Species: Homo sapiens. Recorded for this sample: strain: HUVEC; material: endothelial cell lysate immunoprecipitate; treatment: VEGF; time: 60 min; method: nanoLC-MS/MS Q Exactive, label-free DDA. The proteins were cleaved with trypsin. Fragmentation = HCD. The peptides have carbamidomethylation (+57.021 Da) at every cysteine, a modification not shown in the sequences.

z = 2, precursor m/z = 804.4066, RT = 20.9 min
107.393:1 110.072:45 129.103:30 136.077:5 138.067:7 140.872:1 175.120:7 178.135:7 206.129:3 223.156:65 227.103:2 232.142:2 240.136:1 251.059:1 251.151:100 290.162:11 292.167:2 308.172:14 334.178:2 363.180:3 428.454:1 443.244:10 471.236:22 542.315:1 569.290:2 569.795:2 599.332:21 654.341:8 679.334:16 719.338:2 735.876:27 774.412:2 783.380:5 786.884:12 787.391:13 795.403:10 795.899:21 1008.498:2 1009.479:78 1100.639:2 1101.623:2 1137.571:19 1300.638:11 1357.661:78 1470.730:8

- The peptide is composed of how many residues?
  Residues: 13.

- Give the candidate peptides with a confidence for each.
  HLGYKPEEYKMGR
Confidence: 0.99

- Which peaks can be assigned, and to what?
  - immonium H, 110.072
- immonium Y, 136.077
- y1, 175.120
- a2, 223.156
- int PE, 227.103
- y2, 232.142
- b2, 251.151
- b3-H2O, 290.162
- int YK, 292.167
- b3, 308.172
- int LGY, 334.178
- y3, 363.180
- a4, 443.244
- b4, 471.236
- y9++, 569.290
- y9++ isotope, 569.795
- b5, 599.332
- y5, 654.341
- y11++, 679.334
- y12++, 735.876
- y6, 783.380
- parent-H2O++, 795.403
- parent-NH3++, 795.899
- y8, 1009.479
- y9, 1137.571
- y10, 1300.638
- y11, 1357.661

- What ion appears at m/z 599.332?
  m/z 599.332 is labelled b5, which refers to the first 5 residues (HLGYK), charge 1+.

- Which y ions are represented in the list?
  y1, y2, y3, y5, y6, y8, y9, y10, y11 and y12.